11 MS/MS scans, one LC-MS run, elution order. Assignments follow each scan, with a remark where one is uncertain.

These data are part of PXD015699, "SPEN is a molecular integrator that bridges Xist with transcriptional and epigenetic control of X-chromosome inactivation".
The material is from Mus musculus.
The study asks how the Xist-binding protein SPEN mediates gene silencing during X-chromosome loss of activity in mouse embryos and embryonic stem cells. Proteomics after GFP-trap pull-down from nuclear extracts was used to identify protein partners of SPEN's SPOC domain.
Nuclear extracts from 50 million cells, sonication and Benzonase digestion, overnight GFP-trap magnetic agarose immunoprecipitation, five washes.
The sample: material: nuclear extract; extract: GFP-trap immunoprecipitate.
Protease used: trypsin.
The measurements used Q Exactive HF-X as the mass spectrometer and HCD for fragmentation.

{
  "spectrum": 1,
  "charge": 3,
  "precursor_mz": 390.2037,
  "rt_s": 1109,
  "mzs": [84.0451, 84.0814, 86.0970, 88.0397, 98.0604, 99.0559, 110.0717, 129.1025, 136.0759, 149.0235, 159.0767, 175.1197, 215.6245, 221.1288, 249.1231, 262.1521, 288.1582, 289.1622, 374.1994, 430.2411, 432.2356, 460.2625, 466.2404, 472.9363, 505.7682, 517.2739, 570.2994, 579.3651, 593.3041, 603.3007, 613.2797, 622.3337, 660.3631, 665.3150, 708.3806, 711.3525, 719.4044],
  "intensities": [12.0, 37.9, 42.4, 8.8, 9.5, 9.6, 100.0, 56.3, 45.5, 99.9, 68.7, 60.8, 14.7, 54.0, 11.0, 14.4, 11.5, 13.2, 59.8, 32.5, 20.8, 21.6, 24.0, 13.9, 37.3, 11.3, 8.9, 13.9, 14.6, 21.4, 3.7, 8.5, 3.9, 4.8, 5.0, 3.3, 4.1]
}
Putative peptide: SAFHRGPPGSR, confident, 99%
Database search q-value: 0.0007 | Protein's organism: Mus musculus
Peak labels: y1 = 175.1197 | y2 = 262.1521 | y6 = 570.2994 | y8^2+ = 432.2356 | y9^2+ = 505.7682 | b2 = 159.0767 | imm. H = 110.0717

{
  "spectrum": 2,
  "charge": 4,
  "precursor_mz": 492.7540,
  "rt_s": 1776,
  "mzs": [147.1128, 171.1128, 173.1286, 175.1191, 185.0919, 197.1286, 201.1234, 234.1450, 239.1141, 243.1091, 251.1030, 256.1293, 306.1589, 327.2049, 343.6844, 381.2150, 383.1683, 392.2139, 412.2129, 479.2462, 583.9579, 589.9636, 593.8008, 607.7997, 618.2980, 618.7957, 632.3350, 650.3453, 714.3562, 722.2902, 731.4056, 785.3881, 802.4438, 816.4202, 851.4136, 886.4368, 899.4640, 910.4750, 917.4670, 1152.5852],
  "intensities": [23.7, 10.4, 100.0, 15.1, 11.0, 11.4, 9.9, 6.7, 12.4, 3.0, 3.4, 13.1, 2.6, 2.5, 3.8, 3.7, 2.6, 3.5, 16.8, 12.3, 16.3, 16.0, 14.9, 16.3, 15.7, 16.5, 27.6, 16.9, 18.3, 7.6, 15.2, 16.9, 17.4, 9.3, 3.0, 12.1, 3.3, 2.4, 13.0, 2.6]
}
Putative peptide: SLPDRTPFHTSLHSGTSK, probable, 90%
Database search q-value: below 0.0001 | Protein's organism: Mus musculus
Peak labels: y1 = 147.1128 | y2 = 234.1450 | y4 = 392.2139 | y5 = 479.2462 | y8 = 816.4202 | y9 = 917.4670 | y16^3+ = 589.9636 | b2 = 201.1234 | b10 = 1152.5852 | y9-H2O = 899.4640 | a2 = 173.1286 | internal-HSGT = 383.1683 | internal-PDRTPF = 714.3562

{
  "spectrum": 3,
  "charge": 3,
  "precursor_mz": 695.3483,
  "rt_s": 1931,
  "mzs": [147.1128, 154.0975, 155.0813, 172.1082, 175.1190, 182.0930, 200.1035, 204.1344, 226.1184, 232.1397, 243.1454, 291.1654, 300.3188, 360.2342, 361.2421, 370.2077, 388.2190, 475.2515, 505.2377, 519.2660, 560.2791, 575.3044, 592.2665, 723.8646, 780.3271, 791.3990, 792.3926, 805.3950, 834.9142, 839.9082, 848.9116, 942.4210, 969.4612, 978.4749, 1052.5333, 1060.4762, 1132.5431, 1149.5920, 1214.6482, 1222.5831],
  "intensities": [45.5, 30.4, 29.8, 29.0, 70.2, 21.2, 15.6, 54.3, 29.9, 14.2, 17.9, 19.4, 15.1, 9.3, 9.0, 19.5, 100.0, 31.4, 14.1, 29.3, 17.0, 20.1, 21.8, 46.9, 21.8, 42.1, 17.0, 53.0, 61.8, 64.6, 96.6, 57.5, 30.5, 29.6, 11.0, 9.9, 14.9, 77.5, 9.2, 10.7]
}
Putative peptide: RSGLSAGHRDVFYYSPSGK, probable, 90%
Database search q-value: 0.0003 | Protein's organism: Mus musculus
Peak labels: y1 = 147.1128 | y2 = 204.1344 | y3 = 291.1654 | y4 = 388.2190 | y5 = 475.2515 | b10^2+ = 519.2660 | b13^2+ = 723.8646 | b14^2+ = 805.3950 | b15^2+ = 848.9116 | b18^2+ = 969.4612 | y4-H2O = 370.2077 | b15-H2O^2+ = 839.9082

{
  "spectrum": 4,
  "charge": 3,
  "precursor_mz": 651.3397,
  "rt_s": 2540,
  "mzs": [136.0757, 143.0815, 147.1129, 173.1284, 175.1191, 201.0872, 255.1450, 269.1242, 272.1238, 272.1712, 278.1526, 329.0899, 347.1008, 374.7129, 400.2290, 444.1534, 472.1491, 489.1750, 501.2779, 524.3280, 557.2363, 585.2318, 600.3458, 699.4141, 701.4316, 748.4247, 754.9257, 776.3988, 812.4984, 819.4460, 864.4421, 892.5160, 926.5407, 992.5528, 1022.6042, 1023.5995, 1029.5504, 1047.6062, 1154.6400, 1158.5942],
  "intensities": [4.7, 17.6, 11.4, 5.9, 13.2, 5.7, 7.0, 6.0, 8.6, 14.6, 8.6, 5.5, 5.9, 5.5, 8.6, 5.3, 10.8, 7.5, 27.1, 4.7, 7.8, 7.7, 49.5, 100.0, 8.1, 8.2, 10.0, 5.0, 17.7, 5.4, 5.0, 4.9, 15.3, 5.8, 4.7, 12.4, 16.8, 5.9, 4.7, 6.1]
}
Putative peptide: EGGAEGGPHLSVLHSVLHR, probable, 90%
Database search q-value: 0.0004 | Protein's organism: Mus musculus
Peak labels: y1 = 175.1191 | y4 = 524.3280 | y6 = 748.4247 | y6^2+ = 374.7129 | y9 = 1047.6062 | y14^2+ = 754.9257 | y15^2+ = 819.4460
Likely also present: AAECNIVVTQPR/2 at m/z 650.84, with b2 = 143.0815 | b3 = 272.1238 | y2 = 272.1712 | y3 = 400.2290 | b5 = 489.1750 | y4 = 501.2779 | y5 = 600.3458 | y6 = 699.4141 | y7 = 812.4984 | y8 = 926.5407 | y9 = 1029.5504 | y10 = 1158.5942

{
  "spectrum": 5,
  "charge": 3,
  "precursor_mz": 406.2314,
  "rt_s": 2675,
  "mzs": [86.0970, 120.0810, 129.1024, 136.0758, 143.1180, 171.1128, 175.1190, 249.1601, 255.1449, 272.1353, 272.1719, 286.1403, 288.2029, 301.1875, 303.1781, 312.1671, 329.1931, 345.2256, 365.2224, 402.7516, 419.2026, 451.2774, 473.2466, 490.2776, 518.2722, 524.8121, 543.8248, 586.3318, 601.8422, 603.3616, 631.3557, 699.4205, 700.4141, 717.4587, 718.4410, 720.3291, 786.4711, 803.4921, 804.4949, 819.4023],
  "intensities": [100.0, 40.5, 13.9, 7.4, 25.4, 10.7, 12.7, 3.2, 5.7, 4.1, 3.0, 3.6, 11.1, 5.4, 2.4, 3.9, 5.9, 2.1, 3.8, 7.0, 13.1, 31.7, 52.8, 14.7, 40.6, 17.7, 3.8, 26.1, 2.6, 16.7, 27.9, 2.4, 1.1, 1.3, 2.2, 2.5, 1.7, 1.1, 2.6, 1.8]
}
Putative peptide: RDFVILGSGPR, confident, 99%
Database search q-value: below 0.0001
Peak labels: y1 = 175.1190 | y2 = 272.1719 | y3 = 329.1931 | y5 = 473.2466 | y6 = 586.3318 | y7 = 699.4205 | b2 = 272.1353 | b3 = 419.2026 | b4 = 518.2722 | b5 = 631.3557 | y2-NH3 = 255.1449 | y3-NH3 = 312.1671 | a4 = 490.2776 | a5 = 603.3616 | internal-LG-CO = 143.1180 | internal-LG = 171.1128 | imm. L/I = 86.0970 | imm. F = 120.0810

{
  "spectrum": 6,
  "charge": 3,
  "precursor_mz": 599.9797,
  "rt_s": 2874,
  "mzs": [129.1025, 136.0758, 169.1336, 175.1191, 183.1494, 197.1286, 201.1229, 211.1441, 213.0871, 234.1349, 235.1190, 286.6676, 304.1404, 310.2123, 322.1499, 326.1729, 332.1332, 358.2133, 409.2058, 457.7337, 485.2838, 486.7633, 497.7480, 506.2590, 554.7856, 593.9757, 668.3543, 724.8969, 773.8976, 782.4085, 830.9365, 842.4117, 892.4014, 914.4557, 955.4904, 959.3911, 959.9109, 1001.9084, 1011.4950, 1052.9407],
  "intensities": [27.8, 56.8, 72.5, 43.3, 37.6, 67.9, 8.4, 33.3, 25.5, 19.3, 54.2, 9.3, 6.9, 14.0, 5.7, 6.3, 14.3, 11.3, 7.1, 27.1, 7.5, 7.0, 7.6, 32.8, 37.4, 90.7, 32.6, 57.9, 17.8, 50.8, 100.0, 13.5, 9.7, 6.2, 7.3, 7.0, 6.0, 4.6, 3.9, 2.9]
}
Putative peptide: HPDISYILGTEGRSPR, probable, 90%
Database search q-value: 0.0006 | Protein's organism: Mus musculus
Peak labels: y1 = 175.1191 | y5^2+ = 286.6676 | y9^2+ = 486.7633 | y12^2+ = 668.3543 | y13^2+ = 724.8969 | y14^2+ = 782.4085 | y15^2+ = 830.9365 | b2 = 235.1190 | y8-NH3 = 842.4117 | y9-NH3 = 955.4904 | y14-NH3^2+ = 773.8976 | b3-H2O = 332.1332 | a3 = 322.1499 | precursor-H2O^3+ = 593.9757 | internal-IS = 201.1229 | internal-PD = 213.0871 | internal-PDI = 326.1729 | imm. Y = 136.0758

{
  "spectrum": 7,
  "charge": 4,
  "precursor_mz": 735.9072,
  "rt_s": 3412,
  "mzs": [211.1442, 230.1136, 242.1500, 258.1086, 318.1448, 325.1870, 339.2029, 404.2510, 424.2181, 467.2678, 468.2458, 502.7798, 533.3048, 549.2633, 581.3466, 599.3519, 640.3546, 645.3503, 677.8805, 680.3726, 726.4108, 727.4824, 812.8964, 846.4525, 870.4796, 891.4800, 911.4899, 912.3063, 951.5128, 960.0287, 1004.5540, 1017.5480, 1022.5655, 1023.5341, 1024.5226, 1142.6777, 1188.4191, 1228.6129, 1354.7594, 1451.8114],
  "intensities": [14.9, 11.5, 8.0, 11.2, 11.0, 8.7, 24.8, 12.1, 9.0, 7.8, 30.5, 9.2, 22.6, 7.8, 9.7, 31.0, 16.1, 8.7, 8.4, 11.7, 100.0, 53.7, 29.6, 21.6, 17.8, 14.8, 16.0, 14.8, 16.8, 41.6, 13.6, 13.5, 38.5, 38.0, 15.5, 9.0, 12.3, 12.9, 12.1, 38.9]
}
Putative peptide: AASIKQPPGTAPLQEPPDSSLQPLLKEK, probable, 90%
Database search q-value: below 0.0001 | Protein's organism: Mus musculus
Peak labels: y3 = 404.2510 | y10 = 1142.6777 | y12 = 1354.7594 | y12^2+ = 677.8805 | y13 = 1451.8114 | y13^2+ = 726.4108 | y17^2+ = 960.0287 | y17^3+ = 640.3546 | b3 = 230.1136 | b6 = 599.3519 | b11 = 1022.5655 | y15-NH3^2+ = 846.4525 | b4-H2O = 325.1870 | b6-H2O = 581.3466 | b11-H2O = 1004.5540 | b11-H2O^2+ = 502.7798 | internal-PL = 211.1442 | internal-LQ = 242.1500 | internal-QE = 258.1086 | internal-PLQ = 339.2029 | internal-PPGTA = 424.2181 | internal-PLQE = 468.2458
Likely also present: HWDQDDDFEFTGSHLTVR/3 at m/z 735.66, with y8 = 870.4796 | b7 = 912.3063 | y9 = 1017.5480 | b9 = 1188.4191

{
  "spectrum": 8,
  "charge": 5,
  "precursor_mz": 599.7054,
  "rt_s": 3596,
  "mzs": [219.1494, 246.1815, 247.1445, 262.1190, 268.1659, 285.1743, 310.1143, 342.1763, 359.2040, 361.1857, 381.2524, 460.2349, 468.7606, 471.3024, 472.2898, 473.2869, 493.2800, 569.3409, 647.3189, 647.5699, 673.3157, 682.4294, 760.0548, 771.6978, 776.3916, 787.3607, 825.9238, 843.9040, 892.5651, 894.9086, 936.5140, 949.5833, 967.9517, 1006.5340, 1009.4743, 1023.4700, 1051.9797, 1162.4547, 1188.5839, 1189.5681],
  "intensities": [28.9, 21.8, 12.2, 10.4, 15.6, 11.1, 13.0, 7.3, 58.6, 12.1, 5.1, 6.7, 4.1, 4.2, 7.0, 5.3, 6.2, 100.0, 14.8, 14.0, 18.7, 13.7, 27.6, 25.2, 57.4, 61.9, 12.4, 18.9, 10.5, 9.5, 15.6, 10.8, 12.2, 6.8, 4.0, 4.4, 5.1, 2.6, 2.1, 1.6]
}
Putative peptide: [-17.0265]-QAILGDHPSSFRHDGYGSHGPLLPLPSR, possible, 60% or another sequence or form, possible, 40%
Peak labels: y3 = 359.2040 | y4 = 472.2898 | y5 = 569.3409 | y5^2+ = 285.1743 | y6 = 682.4294 | y8 = 892.5651 | y9 = 949.5833 | b19^2+ = 1023.4700 | b20^2+ = 1051.9797 | b22^3+ = 771.6978 | y3-NH3 = 342.1763 | a3 = 268.1659 | internal-GDH = 310.1143 | internal-GPLL = 381.2524

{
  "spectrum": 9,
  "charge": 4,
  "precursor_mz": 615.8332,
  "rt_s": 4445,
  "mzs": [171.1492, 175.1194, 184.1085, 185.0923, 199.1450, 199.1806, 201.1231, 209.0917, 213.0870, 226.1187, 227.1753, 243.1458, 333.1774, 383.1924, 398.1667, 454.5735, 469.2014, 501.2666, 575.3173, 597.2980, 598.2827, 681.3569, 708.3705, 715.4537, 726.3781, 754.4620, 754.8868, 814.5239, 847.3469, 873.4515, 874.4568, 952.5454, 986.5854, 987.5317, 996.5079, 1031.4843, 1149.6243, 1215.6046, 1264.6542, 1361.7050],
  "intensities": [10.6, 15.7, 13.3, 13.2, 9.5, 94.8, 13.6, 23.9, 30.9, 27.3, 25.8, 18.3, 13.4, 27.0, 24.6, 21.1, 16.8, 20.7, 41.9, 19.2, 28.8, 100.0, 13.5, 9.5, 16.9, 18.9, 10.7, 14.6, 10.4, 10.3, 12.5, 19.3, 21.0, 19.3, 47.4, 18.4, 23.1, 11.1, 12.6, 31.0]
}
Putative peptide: LINKPGLDTFPDYGDVLRAVEK, probable, 90%
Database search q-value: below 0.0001 | Protein's organism: Mus musculus
Peak labels: y10 = 1149.6243 | y10^2+ = 575.3173 | y11 = 1264.6542 | y12 = 1361.7050 | y12^2+ = 681.3569 | y12^3+ = 454.5735 | y13^2+ = 754.8868 | y18^2+ = 996.5079 | b2 = 227.1753 | b9 = 952.5454 | a2 = 199.1806 | internal-PD-CO = 185.0923 | internal-PD = 213.0870 | internal-NK = 243.1458 | internal-PGLD = 383.1924

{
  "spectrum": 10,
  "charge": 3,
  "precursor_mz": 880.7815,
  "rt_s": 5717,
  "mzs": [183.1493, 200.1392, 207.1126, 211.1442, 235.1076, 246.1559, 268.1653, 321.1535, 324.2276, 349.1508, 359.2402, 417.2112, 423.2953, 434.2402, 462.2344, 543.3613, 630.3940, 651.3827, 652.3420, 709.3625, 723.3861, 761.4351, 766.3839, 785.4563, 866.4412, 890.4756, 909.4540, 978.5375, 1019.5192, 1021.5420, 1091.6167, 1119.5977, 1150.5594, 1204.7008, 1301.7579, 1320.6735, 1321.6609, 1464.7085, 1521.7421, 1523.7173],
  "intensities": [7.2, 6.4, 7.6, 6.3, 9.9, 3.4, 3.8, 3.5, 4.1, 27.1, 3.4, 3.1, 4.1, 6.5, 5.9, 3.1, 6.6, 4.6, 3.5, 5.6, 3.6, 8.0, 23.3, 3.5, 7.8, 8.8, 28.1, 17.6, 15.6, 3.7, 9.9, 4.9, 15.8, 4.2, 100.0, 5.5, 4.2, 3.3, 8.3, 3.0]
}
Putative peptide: ADAGRGNGPLPLGGSGLMEEMSALLAR, probable, 90%
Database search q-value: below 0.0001 | Protein's organism: Mus musculus
Peak labels: y2 = 246.1559 | y3 = 359.2402 | y5 = 543.3613 | y6 = 630.3940 | y7 = 761.4351 | y8 = 890.4756 | y9 = 1019.5192 | y10 = 1150.5594 | y14 = 1464.7085 | y15 = 1521.7421 | y17^2+ = 866.4412 | b10 = 909.4540 | b12 = 1119.5977 | b15 = 1320.6735 | internal-GPL = 268.1653 | internal-LPL = 324.2276

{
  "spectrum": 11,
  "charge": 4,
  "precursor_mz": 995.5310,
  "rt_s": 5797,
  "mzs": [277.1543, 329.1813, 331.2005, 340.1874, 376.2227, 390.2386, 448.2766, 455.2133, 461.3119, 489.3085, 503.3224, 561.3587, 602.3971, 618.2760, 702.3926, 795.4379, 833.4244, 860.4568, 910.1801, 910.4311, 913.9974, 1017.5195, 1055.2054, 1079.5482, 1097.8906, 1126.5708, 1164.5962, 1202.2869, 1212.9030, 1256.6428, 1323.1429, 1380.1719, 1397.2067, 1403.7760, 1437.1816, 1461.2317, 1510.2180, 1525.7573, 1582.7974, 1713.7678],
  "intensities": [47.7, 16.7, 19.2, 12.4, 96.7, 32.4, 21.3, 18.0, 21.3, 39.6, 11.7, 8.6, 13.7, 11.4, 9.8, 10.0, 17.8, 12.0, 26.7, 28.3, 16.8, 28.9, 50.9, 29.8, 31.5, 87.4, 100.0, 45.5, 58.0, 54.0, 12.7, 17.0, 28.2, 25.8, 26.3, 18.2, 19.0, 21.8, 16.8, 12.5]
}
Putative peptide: VLYLLSQLQQSQMTEKQLEESVSEKEQQLLSTLK, probable, 90%
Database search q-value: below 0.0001 | Protein's organism: Mus musculus
Peak labels: y4 = 448.2766 | y5 = 561.3587 | y12 = 1403.7760 | y12^2+ = 702.3926 | y14^2+ = 795.4379 | y24^2+ = 1397.2067 | y25^2+ = 1461.2317 | y29^3+ = 1126.5708 | b3 = 376.2227 | b4 = 489.3085 | b5 = 602.3971 | a4 = 461.3119 | internal-LSQ = 329.1813 | internal-LYL = 390.2386 | internal-LYLL = 503.3224